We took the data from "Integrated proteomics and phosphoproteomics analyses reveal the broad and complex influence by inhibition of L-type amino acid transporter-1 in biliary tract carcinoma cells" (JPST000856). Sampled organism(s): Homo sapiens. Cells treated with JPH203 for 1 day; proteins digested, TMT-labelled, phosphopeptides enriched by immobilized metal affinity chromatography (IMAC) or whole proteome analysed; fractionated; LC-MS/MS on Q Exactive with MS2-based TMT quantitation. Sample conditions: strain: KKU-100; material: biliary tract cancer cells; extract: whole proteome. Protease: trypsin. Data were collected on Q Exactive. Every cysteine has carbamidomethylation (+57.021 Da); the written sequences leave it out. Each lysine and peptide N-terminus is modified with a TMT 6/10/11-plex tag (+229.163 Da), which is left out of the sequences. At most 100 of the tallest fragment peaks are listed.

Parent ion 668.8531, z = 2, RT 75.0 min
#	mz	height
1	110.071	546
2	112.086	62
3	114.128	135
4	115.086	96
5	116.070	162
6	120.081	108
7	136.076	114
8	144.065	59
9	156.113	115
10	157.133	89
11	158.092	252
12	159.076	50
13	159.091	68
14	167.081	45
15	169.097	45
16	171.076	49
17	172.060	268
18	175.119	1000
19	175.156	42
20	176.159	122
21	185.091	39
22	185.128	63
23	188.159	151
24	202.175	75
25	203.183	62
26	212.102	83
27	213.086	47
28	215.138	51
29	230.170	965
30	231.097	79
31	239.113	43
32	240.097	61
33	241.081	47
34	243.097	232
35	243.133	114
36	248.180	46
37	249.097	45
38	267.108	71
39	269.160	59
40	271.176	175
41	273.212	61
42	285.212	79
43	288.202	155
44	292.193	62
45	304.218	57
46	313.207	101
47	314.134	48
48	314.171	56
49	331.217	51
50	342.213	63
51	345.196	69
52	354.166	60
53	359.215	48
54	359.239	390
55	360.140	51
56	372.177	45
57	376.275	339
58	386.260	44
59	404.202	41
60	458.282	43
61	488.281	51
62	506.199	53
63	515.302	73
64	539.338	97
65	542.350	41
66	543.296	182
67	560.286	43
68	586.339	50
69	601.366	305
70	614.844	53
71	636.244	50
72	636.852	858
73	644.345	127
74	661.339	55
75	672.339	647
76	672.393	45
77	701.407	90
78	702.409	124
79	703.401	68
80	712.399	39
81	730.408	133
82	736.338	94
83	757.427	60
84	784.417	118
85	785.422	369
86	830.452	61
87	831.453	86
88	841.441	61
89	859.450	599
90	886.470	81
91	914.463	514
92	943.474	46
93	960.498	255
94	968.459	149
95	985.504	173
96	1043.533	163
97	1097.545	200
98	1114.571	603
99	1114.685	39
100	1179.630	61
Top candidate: M[Oxidation]TEELEALR
Certainty: firm
Modifications: oxidation on M1
Precursor error: +0.7 ppm
Intensity explained: 52%
Backbone bonds with an ion: 8 of 8
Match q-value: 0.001
What each peak is:
175.119 y1
288.202 y2
359.239 y3
488.281 y4
601.366 y5
730.408 y6
859.450 y7
960.498 y8
736.338 b4
158.092 y1-NH3
271.176 y2-NH3
342.213 y3-NH3
712.399 y6-H2O
841.441 y7-H2O
943.474 y8-NH3
543.296 b3-CH4SO
672.339 b4-CH4SO
785.422 b5-CH4SO
914.463 b6-CH4SO
985.504 b7-CH4SO
636.852 parent-CH4SO²⁺
314.171 internal-LEA
354.166 internal-EEL-H2O
360.140 internal-TEE
372.177 internal-EEL
112.086 imm(R-NH3)
230.170 whole tag